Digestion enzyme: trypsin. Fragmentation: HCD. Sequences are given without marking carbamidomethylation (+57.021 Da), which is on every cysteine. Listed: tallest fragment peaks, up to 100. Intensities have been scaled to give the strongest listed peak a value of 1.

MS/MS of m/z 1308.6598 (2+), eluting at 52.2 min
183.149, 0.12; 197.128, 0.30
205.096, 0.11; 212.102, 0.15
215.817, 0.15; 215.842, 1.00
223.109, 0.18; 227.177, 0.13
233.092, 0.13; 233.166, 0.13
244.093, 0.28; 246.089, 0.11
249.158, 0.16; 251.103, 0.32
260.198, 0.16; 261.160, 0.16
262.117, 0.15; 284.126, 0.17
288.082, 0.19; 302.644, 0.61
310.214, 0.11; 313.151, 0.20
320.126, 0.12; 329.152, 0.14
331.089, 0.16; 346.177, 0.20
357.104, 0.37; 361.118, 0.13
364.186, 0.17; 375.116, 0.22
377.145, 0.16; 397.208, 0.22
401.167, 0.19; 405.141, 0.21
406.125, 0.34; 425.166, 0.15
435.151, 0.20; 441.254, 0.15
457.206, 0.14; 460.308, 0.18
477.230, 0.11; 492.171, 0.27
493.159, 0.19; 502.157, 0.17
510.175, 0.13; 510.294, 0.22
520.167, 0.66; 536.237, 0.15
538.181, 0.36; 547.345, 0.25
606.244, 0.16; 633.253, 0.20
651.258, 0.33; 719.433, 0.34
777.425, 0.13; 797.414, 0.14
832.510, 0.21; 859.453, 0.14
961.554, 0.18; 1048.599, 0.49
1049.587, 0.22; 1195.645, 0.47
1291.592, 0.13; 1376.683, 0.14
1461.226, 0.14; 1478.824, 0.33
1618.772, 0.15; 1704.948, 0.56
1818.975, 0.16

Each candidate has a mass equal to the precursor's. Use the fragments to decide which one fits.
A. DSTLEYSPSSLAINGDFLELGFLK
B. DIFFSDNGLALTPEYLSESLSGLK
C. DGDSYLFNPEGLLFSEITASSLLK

Answer: C (DGDSYLFNPEGLLFSEITASSLLK).

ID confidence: confident, 99%
Assignments: {"260.20": "y2", "288.08": "b3", "346.18": "internal-SYL-H2O", "357.10": "b4-H2O", "364.19": "internal-SYL", "375.12": "b4", "397.21": "internal-PEGL", "460.31": "y4", "477.23": "internal-LFSE", "510.29": "internal-PEGLL", "520.17": "b5-H2O", "538.18": "b5", "547.35": "y5", "633.25": "b6-H2O", "651.26": "b6", "719.43": "y7", "832.51": "y8", "961.55": "y9", "1048.60": "y10", "1195.65": "y11", "1478.82": "y14", "1704.95": "y16", "1818.98": "y17"}